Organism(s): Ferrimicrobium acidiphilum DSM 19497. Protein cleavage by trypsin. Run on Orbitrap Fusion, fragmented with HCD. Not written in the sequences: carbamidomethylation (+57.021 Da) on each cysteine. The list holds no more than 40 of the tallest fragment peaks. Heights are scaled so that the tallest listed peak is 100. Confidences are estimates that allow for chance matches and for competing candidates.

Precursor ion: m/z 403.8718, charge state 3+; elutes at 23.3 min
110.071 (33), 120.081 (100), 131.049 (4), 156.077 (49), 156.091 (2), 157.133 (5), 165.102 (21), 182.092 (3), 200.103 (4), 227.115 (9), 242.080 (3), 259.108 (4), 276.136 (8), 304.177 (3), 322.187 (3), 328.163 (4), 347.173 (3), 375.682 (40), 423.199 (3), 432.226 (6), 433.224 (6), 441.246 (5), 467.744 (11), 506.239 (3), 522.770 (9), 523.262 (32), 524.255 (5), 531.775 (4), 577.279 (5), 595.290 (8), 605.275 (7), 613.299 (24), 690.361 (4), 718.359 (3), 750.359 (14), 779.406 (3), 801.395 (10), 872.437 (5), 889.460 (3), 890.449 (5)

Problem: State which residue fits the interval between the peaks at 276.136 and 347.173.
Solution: It works out to 71.037, which fits alanine (A) (residue mass 71.037).

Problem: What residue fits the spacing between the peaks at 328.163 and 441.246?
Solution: The observed gap, 113.083, agrees with the residue mass of leucine or isoleucine (L/I), 113.084.

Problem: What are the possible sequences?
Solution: FQAIHGDLTAH (secure)

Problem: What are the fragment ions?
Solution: 110.07 H immonium; 120.08 F immonium; 156.08 y1; 200.10 QA internal; 227.12 y2; 259.11 b2-NH3; 276.14 b2; 322.19 AIH internal; 328.16 y3; 347.17 b3; 375.68 y7++; 423.20 IHGD internal; 432.23 y8++; 433.22 b8-NH3++; 441.25 y4; 467.74 y9++; 522.77 y10-H2O++; 523.26 y10-NH3++; 531.78 y10++; 595.29 y6-H2O; 613.30 y6; 750.36 y7

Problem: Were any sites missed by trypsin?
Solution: No, none.